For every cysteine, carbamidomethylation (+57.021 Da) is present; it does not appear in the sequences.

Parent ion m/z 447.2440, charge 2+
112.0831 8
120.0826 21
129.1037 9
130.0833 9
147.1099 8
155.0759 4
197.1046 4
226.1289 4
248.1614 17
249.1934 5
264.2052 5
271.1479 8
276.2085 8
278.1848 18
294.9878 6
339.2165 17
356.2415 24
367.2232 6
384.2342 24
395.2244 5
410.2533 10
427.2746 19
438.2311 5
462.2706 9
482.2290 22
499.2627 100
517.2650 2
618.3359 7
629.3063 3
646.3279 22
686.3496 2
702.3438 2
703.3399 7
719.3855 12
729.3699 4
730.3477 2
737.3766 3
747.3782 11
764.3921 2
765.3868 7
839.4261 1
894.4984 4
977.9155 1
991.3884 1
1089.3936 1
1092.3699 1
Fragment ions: 120.0826 [imm F], 147.1099 [y1], 197.1046 [b2-NH3], 248.1614 [y2], 271.1479 [b3], 356.2415 [a4], 384.2342 [b4], 395.2244 [y3], 482.2290 [b5-NH3], 499.2627 [b5], 618.3359 [a6], 629.3063 [b6-NH3], 646.3279 [b6], 719.3855 [y7-H2O], 729.3699 [b7-H2O], 730.3477 [b7-NH3], 737.3766 [y7], 747.3782 [b7]
Candidates:
1) RGGLDFTK (prob. 99%)
Formula: C39H64N12O12
Monoisotopic mass: 892.4767 Da
Error: -3.6 ppm
Bonds covered: 6 of 7
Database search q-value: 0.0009
Cleavage: one end was not made by the enzyme
Order taken from the database: none

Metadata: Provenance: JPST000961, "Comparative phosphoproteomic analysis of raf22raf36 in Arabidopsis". In terms of species, the sample is from Arabidopsis thaliana. The protease here was trypsin. These spectra were measured on TripleTOF 5600.